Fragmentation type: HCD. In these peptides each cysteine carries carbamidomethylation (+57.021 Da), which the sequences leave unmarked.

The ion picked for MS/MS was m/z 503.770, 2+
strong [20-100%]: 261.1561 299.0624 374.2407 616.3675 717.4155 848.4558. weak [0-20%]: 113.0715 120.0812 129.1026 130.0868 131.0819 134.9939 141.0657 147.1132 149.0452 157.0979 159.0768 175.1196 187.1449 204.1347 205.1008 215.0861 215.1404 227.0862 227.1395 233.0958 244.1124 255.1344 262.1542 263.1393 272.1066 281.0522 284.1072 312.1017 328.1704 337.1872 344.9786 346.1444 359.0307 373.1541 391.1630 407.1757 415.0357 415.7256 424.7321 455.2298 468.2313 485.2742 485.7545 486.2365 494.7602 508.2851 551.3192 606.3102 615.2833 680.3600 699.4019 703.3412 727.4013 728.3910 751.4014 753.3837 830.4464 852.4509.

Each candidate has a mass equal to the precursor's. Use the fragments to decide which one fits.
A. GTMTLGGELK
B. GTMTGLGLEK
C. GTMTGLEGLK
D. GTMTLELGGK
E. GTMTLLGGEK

Option D: GTMTLELGGK. Count the b and y ions that match: 7 for A, 7 for B, 7 for C, 10 for D and 7 for E.

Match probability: 90%
Fragment assignments: y(7) 717.4155, y(6) 616.3675, y(8) 848.4558, y(4) 374.2407, y(3) 261.1561, b(3)-18 272.1066, b(2) 159.0768, a(2) 131.0819, TM internal 233.0958, y(8)-18 830.4464, TM-28 internal 205.1008, precursor-18^2 494.7602, y(5)-18 485.2742, y(1)-18 129.1026, y(2) 204.1347, b(5)-18 486.2365, b(4) 391.1630, y(8)-18^2 415.7256, b(4)-18 373.1541, y(1) 147.1132, b(2)-18 141.0657, TM-18 internal 215.0861, TL-28 internal 187.1449, y(8)^2 424.7321, TL internal 215.1404, y(7)-18 699.4019, y(1)-17 130.0868, b(6)-18 615.2833